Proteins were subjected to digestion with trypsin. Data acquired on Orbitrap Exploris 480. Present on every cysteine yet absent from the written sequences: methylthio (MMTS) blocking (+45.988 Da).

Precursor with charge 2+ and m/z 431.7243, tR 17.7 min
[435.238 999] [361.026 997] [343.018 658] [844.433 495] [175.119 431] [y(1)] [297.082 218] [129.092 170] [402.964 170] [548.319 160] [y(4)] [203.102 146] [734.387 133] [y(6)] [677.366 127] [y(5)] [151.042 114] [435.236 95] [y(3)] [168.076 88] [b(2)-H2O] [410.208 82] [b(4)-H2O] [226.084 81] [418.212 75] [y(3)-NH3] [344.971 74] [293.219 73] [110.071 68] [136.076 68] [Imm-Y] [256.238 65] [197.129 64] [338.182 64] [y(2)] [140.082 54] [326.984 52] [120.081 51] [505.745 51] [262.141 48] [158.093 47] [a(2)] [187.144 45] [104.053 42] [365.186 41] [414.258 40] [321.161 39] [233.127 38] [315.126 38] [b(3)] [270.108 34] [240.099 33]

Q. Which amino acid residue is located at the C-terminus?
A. R, arginine.

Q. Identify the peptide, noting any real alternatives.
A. QGEIPYR (99%)

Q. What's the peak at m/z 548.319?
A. The peak at m/z 548.319 is assigned to y(4), which represents the last 4 residues (IPYR), charge 1+.

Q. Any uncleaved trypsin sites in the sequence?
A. The peptide contains none.